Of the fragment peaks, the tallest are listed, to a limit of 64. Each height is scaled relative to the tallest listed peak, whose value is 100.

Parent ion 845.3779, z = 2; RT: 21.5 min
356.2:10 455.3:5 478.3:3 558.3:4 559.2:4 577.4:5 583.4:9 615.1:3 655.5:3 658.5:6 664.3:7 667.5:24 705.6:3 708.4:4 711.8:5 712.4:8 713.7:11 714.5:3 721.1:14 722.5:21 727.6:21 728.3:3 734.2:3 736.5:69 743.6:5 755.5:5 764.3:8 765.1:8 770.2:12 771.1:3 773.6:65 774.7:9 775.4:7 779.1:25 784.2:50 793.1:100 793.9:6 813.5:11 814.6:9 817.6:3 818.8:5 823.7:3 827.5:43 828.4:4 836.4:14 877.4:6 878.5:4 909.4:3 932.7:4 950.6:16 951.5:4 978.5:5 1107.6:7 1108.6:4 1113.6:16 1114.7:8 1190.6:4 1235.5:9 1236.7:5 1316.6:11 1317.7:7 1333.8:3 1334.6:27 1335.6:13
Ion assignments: 356.2 is y3+, 455.3 is y4+, 577.4 is b6+, 583.4 is y6+, 667.5 is y12++, 712.4 is y7+, 736.5 is b14++, 773.6 is y14++, 793.1 is b15++, 813.5 is y8+, 836.4 is parent-H2O++, 877.4 is b8+, 878.5 is b8+ M+1, 950.6 is y9+, 951.5 is y9+ M+1, 978.5 is b9+, 1107.6 is b10+, 1108.6 is b10+ M+1, 1113.6 is y10+, 1114.7 is y10+ M+1, 1235.5 is b12+, 1236.7 is b12+ M+1, 1316.6 is b13-H2O+, 1317.7 is b13-H2O+ M+1, 1333.8 is y12+, 1334.6 is b13+, 1335.6 is b13+ M+1
Proposed sequence: GSPDGYYHTEGAVHLS (99%)
PTMs: none | Formula: C74H104N20O26 | Theoretical neutral mass: 1688.7431 Da | Precursor mass error: -1.1 ppm | Cleavages seen: 11 of 15 | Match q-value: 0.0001 | Protein match: A-kinase anchor protein 7-like phosphoesterase domain-containing protein (Tb11.01.5460, Q382E8) | Protein's organism: Trypanosoma brucei

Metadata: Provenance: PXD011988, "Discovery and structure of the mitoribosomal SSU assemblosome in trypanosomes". Origin (species): Trypanosoma brucei brucei TREU927. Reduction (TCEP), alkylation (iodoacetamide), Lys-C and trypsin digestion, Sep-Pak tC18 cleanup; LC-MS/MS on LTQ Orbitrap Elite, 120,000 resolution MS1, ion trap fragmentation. The sample: strain: TREU927; material: affinity-purified mitoribosomal small subunit assembly intermediate. Protease for the digest: trypsin. The data come from LTQ Orbitrap Elite. MS2 resolution: low (0.5 m/z tolerance).